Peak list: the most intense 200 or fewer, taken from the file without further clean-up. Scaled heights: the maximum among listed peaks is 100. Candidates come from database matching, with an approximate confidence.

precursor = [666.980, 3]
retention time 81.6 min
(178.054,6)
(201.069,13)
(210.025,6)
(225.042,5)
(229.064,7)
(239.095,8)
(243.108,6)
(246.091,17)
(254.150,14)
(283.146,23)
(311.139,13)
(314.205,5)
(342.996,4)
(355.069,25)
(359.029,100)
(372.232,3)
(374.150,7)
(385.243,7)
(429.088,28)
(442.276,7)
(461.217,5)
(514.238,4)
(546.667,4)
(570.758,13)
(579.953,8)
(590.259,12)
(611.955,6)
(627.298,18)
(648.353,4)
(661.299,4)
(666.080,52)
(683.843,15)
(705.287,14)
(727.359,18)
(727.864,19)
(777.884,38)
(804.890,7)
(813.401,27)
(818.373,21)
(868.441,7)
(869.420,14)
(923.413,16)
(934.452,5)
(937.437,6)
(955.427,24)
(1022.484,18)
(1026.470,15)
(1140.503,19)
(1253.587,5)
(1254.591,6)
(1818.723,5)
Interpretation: MNQATSLLNAHLDEC(cam)GPK - 99%
Elemental formula: C82H135N25O29S2
Calculated mass: 1997.9299 Da
Intensity explained: 44%
Source protein: Kinesin heavy chain (unc-116, P34540)
Species: Caenorhabditis elegans
Matched peaks: 229.064 b2-NH3 | 243.108 int NQ | 246.091 b2 | 314.205 int SLL | 374.150 b3 | 461.217 y4 | 570.758 y10++ | 590.259 y5 | 627.298 y11++ | 683.843 y12++ | 705.287 y6 | 727.359 y13++ | 727.864 y13++ M+1 | 777.884 y14++ | 804.890 y15-NH3++ | 813.401 y15++ | 818.373 y7 | 934.452 y17++ | 955.427 y8 | 1026.470 y9 | 1140.503 y10 | 1253.587 y11 | 1254.591 y11 M+1

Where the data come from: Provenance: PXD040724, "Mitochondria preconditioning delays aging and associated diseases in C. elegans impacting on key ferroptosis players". The specimen is from Caenorhabditis elegans. The study asks whether mild iron depletion, through frataxin silencing or the iron chelator bipyridine, protects C. elegans against hypoxia-, age- and proteotoxicity-induced neuromuscular decline, possibly by counteracting ferroptosis. Proteomics of worm lysates was used to examine the mechanism. Recorded for this sample: material: whole worms; extract: tryptic digest of worm lysate. Peptides were produced with trypsin as the protease. Tandem mass spectra were obtained on Q Exactive.